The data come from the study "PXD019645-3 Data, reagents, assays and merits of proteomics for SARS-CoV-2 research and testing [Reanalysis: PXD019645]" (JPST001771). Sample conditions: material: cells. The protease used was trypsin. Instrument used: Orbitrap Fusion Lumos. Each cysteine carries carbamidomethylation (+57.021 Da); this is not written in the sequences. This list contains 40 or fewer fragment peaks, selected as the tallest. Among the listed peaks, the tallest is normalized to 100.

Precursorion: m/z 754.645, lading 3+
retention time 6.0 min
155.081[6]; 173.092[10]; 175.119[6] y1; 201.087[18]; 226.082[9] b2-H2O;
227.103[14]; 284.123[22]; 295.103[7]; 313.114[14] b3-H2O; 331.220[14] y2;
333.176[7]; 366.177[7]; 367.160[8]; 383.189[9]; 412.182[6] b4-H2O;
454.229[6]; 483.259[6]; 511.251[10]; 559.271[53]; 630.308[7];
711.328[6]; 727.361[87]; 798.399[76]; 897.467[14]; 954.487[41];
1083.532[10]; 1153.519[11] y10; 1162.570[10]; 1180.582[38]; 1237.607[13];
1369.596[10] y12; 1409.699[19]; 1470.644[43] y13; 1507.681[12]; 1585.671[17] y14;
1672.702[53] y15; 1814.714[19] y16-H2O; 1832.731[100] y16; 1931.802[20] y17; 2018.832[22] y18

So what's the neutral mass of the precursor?
The m/z less the proton mass (1.00728), all multiplied by 3, is 2260.913 Da.

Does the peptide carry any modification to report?
The answer is no.

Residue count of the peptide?
20 residues in total.

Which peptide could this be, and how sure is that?
ENSVCSDTSESSAAEFDDRR
How sure: firm, 99%
Alternative assignments: none close

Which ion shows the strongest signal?
The identity of the m/z 1832.731 peak is y16: the last 16 residues (CSDTSESSAAEFDDRR), charge 1+.

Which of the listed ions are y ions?
y1, y2, y10, y12, y13, y14, y15, y16, y17 and y18.